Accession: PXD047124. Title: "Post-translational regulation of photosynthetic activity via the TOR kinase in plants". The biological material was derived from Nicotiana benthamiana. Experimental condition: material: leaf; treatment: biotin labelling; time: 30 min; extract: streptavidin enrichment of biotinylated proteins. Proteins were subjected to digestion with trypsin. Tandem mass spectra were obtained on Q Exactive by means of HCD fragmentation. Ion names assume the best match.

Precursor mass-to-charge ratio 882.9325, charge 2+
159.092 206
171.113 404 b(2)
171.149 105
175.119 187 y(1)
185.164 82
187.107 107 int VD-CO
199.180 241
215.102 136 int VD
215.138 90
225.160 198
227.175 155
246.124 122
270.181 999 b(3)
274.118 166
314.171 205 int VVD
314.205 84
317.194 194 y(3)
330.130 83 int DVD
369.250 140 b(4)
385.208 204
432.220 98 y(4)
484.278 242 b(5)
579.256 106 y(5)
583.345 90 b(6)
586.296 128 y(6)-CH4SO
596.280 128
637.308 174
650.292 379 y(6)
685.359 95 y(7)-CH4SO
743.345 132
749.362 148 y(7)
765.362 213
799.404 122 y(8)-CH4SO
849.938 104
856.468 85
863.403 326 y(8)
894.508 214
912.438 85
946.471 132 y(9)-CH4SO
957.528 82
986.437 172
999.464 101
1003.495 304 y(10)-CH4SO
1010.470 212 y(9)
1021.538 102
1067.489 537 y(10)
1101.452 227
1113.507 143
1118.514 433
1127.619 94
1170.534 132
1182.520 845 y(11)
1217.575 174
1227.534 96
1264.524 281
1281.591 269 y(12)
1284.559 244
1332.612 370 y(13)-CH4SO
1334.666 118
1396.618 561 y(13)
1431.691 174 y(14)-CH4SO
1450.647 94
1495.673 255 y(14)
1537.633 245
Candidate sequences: {"GLVVDVDGFNVAM(ox)DAAR": "near certain, 99%"}
Elemental formula: C75H121N21O26S
Theoretical neutral mass: 1763.8512 Da
Mass error: -0.4 ppm
Precursor neutral mass: 1763.850 Da
Order not shown by the fragments: G1-L2